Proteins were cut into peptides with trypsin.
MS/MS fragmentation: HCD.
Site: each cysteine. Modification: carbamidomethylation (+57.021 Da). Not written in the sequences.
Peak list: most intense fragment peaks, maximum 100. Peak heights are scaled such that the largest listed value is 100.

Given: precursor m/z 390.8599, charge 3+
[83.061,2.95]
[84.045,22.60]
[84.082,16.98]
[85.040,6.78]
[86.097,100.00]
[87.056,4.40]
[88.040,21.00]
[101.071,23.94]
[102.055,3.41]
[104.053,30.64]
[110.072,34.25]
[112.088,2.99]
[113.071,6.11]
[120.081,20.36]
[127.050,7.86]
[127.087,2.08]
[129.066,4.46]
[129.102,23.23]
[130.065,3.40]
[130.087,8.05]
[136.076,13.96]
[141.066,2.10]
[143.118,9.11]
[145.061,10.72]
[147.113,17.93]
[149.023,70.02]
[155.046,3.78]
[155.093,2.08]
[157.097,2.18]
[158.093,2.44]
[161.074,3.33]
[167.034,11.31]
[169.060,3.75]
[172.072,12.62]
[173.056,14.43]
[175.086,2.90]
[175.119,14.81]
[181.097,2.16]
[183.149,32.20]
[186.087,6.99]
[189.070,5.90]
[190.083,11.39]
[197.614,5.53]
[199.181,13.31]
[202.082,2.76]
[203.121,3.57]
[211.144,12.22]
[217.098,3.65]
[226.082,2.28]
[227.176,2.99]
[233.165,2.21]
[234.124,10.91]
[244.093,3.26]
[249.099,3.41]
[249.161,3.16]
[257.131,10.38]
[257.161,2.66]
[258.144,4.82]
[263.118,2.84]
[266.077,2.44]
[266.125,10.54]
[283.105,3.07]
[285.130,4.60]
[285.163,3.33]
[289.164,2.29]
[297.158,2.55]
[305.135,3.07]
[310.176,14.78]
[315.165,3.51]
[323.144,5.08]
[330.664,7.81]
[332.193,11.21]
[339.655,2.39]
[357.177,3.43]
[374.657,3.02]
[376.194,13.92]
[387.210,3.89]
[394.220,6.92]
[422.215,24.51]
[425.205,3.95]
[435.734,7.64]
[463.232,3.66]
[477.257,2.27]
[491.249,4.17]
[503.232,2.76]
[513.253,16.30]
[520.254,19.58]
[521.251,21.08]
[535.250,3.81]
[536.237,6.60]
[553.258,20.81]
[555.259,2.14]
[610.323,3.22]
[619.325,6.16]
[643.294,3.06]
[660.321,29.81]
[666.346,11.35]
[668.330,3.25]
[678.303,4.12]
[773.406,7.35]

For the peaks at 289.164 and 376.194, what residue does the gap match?
The step is 87.030; serine (S) has residue mass 87.032 and matches it.

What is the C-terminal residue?
It is arginine (R).

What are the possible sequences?
DGQPIFHSNR [0.99]

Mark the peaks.
175.119 = y1, 289.164 = y2, 376.194 = y3, 513.253 = y4, 257.131 = y4++, 660.321 = y5, 330.664 = y5++, 773.406 = y6, 387.210 = y6++, 435.734 = y7++, 173.056 = b2, 158.093 = y1-NH3, 643.294 = y5-NH3, 491.249 = y8-NH3++, 155.046 = b2-H2O, 283.105 = b3-H2O, 88.040 = a1, 145.061 = a2, 84.045 = imm. Q-NH3, 86.097 = imm. L/I, 87.056 = imm. N, 101.071 = imm. Q, 110.072 = imm. H, 112.088 = imm. R-NH3, 120.081 = imm. F

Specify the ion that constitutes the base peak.
The ion imm. L/I gives the peak at m/z 86.097; it corresponds to the immonium ion of leucine or isoleucine.

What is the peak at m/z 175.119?
Peak m/z 175.119 -> y1: the last residue (R), charge 1+.

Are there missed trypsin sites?
No site was missed.

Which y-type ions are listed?
y1, y2, y3, y4, y5, y6 and y7.